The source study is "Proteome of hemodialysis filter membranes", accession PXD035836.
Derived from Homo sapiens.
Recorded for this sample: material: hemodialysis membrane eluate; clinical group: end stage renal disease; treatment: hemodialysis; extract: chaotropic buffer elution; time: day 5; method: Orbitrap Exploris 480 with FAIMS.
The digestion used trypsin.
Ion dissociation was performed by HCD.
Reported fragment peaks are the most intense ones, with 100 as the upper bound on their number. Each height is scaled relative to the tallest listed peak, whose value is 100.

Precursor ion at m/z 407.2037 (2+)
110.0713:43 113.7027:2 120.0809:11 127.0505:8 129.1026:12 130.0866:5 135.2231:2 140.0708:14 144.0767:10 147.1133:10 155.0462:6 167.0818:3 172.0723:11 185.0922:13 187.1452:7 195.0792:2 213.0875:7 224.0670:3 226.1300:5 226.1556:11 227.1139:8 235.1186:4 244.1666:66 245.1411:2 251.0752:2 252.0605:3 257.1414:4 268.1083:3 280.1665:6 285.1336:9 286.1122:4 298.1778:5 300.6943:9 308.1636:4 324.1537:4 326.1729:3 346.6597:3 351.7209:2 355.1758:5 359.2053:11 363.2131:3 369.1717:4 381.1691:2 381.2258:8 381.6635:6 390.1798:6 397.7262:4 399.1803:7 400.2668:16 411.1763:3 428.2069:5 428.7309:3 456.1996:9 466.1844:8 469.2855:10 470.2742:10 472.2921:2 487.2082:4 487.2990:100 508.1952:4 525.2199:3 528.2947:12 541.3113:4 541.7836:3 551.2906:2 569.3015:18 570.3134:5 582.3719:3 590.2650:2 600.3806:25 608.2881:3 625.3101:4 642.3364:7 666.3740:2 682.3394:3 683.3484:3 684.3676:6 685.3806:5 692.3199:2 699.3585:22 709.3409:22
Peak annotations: 110.07: imm(H), 120.08: imm(F), 129.10: y1-18, 130.09: y1-17, 144.08: a2, 147.11: y1, 155.05: b2-17, 172.07: b2, 226.16: y2-18, 244.17: y2, 268.11: b3-18, 286.11: b3, 363.21: y3-18, 381.23: y3, 399.18: NFH internal, 456.20: GNFH internal, 528.29: y4, 625.31: y5-17, 642.34: y5, 682.34: y6-17, 699.36: y6
Suggested sequence: NGNFHPK (confidence 0.99)
Share of listed intensity explained: 37%
Protein: Insulin-like growth factor-binding protein 4 (IGFBP4, P22692)
Location: 207-213
Organism: Homo sapiens
Neutral mass: 812.393 Da
Residues the ladder does not order: none